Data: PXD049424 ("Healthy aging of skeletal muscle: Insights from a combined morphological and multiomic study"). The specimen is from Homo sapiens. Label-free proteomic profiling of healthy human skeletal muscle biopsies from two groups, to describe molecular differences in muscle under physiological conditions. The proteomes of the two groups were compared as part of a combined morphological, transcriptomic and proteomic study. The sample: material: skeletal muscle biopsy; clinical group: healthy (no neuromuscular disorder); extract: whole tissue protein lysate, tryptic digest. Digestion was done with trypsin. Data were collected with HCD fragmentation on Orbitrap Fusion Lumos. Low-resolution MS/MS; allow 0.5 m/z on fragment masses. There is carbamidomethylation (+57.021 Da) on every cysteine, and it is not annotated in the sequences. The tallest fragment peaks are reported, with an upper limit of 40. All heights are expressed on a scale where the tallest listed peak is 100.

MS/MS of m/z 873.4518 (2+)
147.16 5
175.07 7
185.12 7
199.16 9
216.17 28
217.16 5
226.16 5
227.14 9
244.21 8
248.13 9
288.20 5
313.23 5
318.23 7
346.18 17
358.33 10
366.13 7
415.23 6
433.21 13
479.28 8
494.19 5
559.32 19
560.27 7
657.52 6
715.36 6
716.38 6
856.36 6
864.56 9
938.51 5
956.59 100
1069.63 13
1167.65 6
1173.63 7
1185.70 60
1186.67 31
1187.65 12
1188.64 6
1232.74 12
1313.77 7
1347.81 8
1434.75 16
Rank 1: (fo)-FGLSKPSEPSEPTITK (less likely, 35%) or anything else (more likely than not, 65%)
Annotated peaks: 147.16 y1; 248.13 y2; 318.23 a3; 346.18 b3; 415.23 b4-H2O; 433.21 b4; 559.32 y5; 560.27 y5 iso1; 657.52 y12(2+); 856.36 b8-H2O; 864.56 p-H2O(2+); 1167.65 y11-H2O; 1185.70 y11; 1186.67 y11 iso1; 1313.77 y12